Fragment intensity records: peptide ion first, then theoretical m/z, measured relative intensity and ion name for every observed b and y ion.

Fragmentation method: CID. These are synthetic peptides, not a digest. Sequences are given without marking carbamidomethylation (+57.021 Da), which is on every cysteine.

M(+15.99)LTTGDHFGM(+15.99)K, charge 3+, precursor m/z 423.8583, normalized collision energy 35
147.113(1) y1,249.623(1) y4²⁺,261.127(17) b2,
294.148(1) y2,318.152(6) y5²⁺,351.170(3) y3,
362.174(2) b3,375.666(7) y6²⁺,404.176(16) y7²⁺,
454.700(20) y8²⁺,460.203(1) b8²⁺,463.222(1) b4,
498.238(5) y4,505.224(100) y9²⁺,520.244(1) b5,
561.766(16) y10²⁺,562.231(16) b10²⁺,635.271(2) b6,
635.297(2) y5,750.324(1) y6,772.329(1) b7,
807.345(1) y7,908.393(1) y8,919.398(1) b8,
976.419(1) b9

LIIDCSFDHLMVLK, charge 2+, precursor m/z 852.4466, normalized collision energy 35
260.197(5) y2,340.259(2) b3,359.265(8) y3,
428.241(1) y7²⁺,455.286(6) b4,490.306(13) y4,
501.776(2) y8²⁺,545.292(1) y9²⁺,551.255(1) b9²⁺,
603.390(10) y5,607.797(3) b10²⁺,615.317(3) b5,
625.307(30) y10²⁺,682.820(29) y11²⁺,702.349(3) b6,
722.852(9) b12²⁺,739.363(100) y12²⁺,740.449(22) y6,
779.394(2) b13²⁺,795.905(10) y13²⁺,855.476(1) y7,
964.444(5) b8,1002.544(14) y8,1089.576(24) y9,
1101.503(9) b9,1214.587(22) b10,1249.607(24) y10,
1345.628(21) b11,1364.634(27) y11,1444.696(32) b12,
1477.718(16) y12,1557.780(16) b13

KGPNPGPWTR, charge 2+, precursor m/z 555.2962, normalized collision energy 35
175.119(3) y1,186.124(1) b2,247.640(1) b5²⁺,
276.150(2) b6²⁺,276.167(2) y2,283.176(1) b3,
308.664(1) y5²⁺,357.190(7) y6²⁺,397.219(6) b4,
414.212(2) y7²⁺,417.716(1) b8²⁺,462.738(15) y8²⁺,
468.240(1) b9²⁺,491.249(12) y9²⁺,494.272(1) b5,
551.294(1) b6,559.299(4) y4,616.320(9) y5,
648.346(1) b7,713.373(100) y6,827.416(8) y7,
834.426(3) b8,924.469(11) y8,935.473(5) b9,
981.490(44) y9

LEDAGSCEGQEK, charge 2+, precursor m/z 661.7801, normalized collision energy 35
243.134(22) b2,276.155(6) y2,358.161(26) b3,
375.658(1) y6²⁺,404.214(3) y3,419.174(1) y7²⁺,
429.198(14) b4,447.685(4) y8²⁺,461.235(24) y4,
483.203(2) y9²⁺,486.219(7) b5,540.717(25) y10²⁺,
573.251(9) b6,590.278(15) y5,605.238(7) y11²⁺,
733.282(6) b7,750.309(31) y6,837.341(35) y7,
862.325(11) b8,894.362(90) y8,919.346(3) b9,
965.399(38) y9,1047.405(9) b10,1080.426(100) y10,
1176.447(9) b11,1209.469(3) y11

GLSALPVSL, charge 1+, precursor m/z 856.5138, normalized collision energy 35
258.145(1) b3,318.202(1) y3,329.182(2) b4,
415.255(100) y4,442.266(13) b5,528.339(6) y5,
539.319(3) b6,599.376(3) y6,638.387(32) b7,
686.408(5) y7,725.419(50) b8

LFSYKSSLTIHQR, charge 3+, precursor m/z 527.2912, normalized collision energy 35
175.119(2) y1,220.622(5) y3²⁺,261.160(7) b2,
277.164(2) y4²⁺,303.178(5) y2,320.179(1) b5²⁺,
327.688(4) y5²⁺,348.192(2) b3,384.230(1) y6²⁺,
407.211(1) b7²⁺,440.236(32) y3,471.262(6) y8²⁺,
511.255(1) b4,514.277(2) b9²⁺,535.309(5) y9²⁺,
553.320(10) y4,616.841(12) y10²⁺,639.348(5) b11²⁺,
639.350(5) b5,654.368(10) y5,660.357(100) y11²⁺,
703.377(2) b12²⁺,726.382(2) b6,733.891(21) y12²⁺,
767.452(2) y6,813.414(1) b7,854.484(2) y7,
926.498(2) b8,941.516(4) y8,1027.546(3) b9,
1069.611(1) y9,1140.630(1) b10,1277.689(1) b11

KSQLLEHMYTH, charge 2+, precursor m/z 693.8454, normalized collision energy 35
216.134(7) b2,257.124(21) y2,344.193(4) b3,
350.205(1) b6²⁺,409.169(2) y6²⁺,418.735(2) b7²⁺,
420.188(32) y3,457.277(12) b4,465.711(2) y7²⁺,
484.255(9) b8²⁺,522.253(5) y8²⁺,551.228(36) y4,
565.787(16) b9²⁺,570.361(26) b5,586.282(10) y9²⁺,
616.311(20) b10²⁺,629.798(100) y10²⁺,688.287(6) y5,
699.404(7) b6,817.330(47) y6,836.462(37) b7,
930.414(47) y7,967.503(46) b8,1043.498(23) y8,
1130.566(66) b9,1171.556(8) y9,1231.614(92) b10,
1258.589(21) y10

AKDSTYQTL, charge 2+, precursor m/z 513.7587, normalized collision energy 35
200.139(30) b2,201.603(3) b4²⁺,233.150(48) y2,
252.127(1) b5²⁺,315.166(8) b3,333.658(1) b6²⁺,
361.208(17) y3,397.688(3) b7²⁺,402.198(15) b4,
448.211(28) b8²⁺,478.240(20) y8²⁺,503.246(43) b5,
524.271(13) y4,625.319(12) y5,666.309(39) b6,
712.351(8) y6,794.368(100) b7,827.378(90) y7,
895.416(57) b8,955.473(3) y8

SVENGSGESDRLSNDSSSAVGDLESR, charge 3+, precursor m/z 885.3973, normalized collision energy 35
262.151(4) y2,310.156(1) y5²⁺,316.150(2) b3,
338.667(1) y6²⁺,388.201(1) y7²⁺,391.194(6) y3,
430.193(2) b4,487.215(4) b5,504.278(12) y4,
554.267(2) y11²⁺,574.247(3) b6,611.781(1) y12²⁺,
616.281(1) b12²⁺,619.305(17) y5,631.268(3) b7,
659.797(2) b13²⁺,668.802(2) y13²⁺,676.326(100) y6,
712.318(4) y14²⁺,716.819(6) b14²⁺,760.311(3) b8,
768.860(8) y15²⁺,774.332(12) b15²⁺,775.394(65) y7,
817.848(19) b16²⁺,846.432(25) y8,847.343(17) b9,
861.364(14) b17²⁺,904.424(12) y17²⁺,904.880(12) b18²⁺,
933.464(28) y9,940.399(30) b19²⁺,947.940(11) y18²⁺,
962.370(4) b10,989.933(57) b20²⁺,1012.462(7) y19²⁺,
1018.444(5) b21²⁺,1020.496(15) y10,1040.973(32) y20²⁺,
1075.957(13) b22²⁺,1084.489(18) y21²⁺,1107.528(12) y11,
1112.999(27) y22²⁺,1118.471(4) b11,1132.499(3) b23²⁺,
1170.021(42) y23²⁺,1197.020(14) b24²⁺,1222.555(7) y12,
1231.555(7) b12,1234.542(41) y24²⁺,1240.536(5) b25²⁺,
1318.587(4) b13,1336.598(4) y13,1423.630(3) y14,
1432.630(1) b14,1536.714(1) y15,1547.657(1) b15,
1634.689(1) b16,1721.721(1) b17

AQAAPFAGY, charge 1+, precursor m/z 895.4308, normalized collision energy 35
271.140(1) b3,310.140(1) y3,342.177(2) b4,
439.230(1) b5,457.208(2) y4,554.261(100) y5,
586.298(11) b6,625.298(17) y6,657.336(32) b7,
696.335(12) y7,714.357(15) b8,824.394(1) y8

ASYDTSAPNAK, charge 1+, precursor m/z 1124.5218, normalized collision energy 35
332.193(1) y3,429.246(100) y4,437.167(1) b4,
500.283(16) y5,538.214(2) b5,587.315(13) y6,
625.246(1) b6,688.362(46) y7,696.284(6) b7,
793.336(1) b8,803.389(11) y8,907.379(2) b9,
966.453(7) y9,978.416(9) b10,1053.485(2) y10

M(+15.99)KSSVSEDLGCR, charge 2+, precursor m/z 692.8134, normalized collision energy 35
276.138(22) b2,335.150(3) y2,363.170(14) b3,
375.166(2) y6²⁺,383.176(20) b7²⁺,392.171(15) y3,
450.202(5) b4,468.216(2) y8²⁺,497.232(3) b9²⁺,
505.255(73) y4,511.732(1) y9²⁺,549.270(26) b5,
555.248(2) y10²⁺,619.296(7) y11²⁺,620.282(25) y5,
636.302(10) b6,749.325(16) y6,765.345(7) b7,
836.357(100) y7,880.372(33) b8,935.425(23) y8,
993.456(9) b9,1022.457(56) y9,1050.477(1) b10,
1109.489(96) y10,1210.508(3) b11,1237.584(2) y11

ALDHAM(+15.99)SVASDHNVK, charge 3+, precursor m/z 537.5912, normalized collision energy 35
185.128(5) b2,219.111(1) b4²⁺,246.181(2) y2,
249.145(12) y4²⁺,254.629(1) b5²⁺,300.155(4) b3,
306.659(5) y5²⁺,328.147(3) b6²⁺,350.175(18) y6²⁺,
360.224(5) y3,371.663(6) b7²⁺,385.693(31) y7²⁺,
421.197(10) b8²⁺,435.227(3) y8²⁺,437.214(4) b4,
456.716(5) b9²⁺,478.743(3) y9²⁺,497.283(15) y4,
500.232(5) b10²⁺,508.251(6) b5,552.261(3) y10²⁺,
557.745(1) b11²⁺,587.780(12) y11²⁺,612.310(16) y5,
626.275(7) b12²⁺,655.287(13) b6,656.309(33) y12²⁺,
683.296(14) b13²⁺,699.342(61) y6,713.823(36) y13²⁺,
732.830(25) b14²⁺,742.319(28) b7,770.365(100) y14²⁺,
770.379(100) y7,841.387(15) b8,869.448(1) y8,
912.424(6) b9,956.480(2) y9,999.456(1) b10,
1114.483(5) b11,1174.552(1) y11

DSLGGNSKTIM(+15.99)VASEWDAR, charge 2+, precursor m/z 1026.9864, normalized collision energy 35
316.150(3) b3,361.183(9) y3,373.172(6) b4,
430.193(5) b5,487.251(10) b10²⁺,544.236(6) b6,
547.262(37) y4,597.285(5) y10²⁺,631.268(10) b7,
676.305(5) y5,689.338(5) b14²⁺,711.856(29) y12²⁺,
755.372(7) y13²⁺,759.363(33) b8,763.337(100) y6,
812.393(18) y14²⁺,834.374(94) y7,840.904(11) y15²⁺,
846.898(15) b16²⁺,860.411(26) b9,869.415(49) y16²⁺,
904.412(17) b17²⁺,933.442(30) y8,973.495(88) b10,
1080.478(48) y9,1120.530(15) b11,1193.562(38) y10,
1219.599(12) b12,1290.636(27) b13,1294.610(67) y11,
1377.668(2) b14,1422.705(15) y12,1506.710(18) b15,
1509.737(9) y13,1623.780(3) y14,1680.801(2) y15,
1692.790(1) b16,1807.817(34) b17,1878.854(4) b18